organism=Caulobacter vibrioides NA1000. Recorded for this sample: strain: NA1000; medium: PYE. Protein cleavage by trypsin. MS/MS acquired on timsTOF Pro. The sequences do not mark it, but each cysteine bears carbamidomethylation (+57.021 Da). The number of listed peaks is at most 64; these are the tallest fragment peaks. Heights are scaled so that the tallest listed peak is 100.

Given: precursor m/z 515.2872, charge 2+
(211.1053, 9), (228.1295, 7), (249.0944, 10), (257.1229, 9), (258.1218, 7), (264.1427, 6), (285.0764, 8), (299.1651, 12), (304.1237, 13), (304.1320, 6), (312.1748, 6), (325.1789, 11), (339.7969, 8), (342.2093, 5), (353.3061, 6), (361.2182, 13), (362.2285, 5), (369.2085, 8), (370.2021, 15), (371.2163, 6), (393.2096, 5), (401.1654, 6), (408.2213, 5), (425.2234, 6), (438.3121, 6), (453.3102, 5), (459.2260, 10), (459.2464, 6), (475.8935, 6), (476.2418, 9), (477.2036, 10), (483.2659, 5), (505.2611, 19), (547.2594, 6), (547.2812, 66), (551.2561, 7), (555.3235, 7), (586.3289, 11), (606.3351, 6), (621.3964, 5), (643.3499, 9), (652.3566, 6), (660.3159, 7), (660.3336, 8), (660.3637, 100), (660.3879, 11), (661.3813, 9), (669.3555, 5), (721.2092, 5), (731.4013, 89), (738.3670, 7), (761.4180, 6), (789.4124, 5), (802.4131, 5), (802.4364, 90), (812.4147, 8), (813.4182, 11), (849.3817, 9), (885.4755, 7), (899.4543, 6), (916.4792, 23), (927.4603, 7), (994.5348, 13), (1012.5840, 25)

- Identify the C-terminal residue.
  R (arginine).

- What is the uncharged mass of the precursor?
  First m/z − 1.00728, then × 2: 1028.560 Da.

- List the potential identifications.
  LNAALADVSR 0.99

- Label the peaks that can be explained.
  y6	660.3637
y8	802.4364
y7	731.4013
y5	547.2812
y9	916.4792
b4	370.2021
y3	361.2182
b3	299.1651
y4	476.2418
b2-NH3	211.1053
int. NAA	257.1229
b2	228.1295
y9-NH3	899.4543
y8-NH3^2	393.2096
b7	669.3555
a4	342.2093

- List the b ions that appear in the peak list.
  b2, b3, b4 and b7.

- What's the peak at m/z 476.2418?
  At m/z 476.2418: y4, corresponding to the last 4 residues (DVSR), charge 1+.

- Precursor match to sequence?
  The theoretical m/z is 515.2880, which gives an error of -1.6 ppm.

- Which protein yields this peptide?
  tRNA modification GTPase MnmE (mnmE, B8GW34), residues 196 to 205.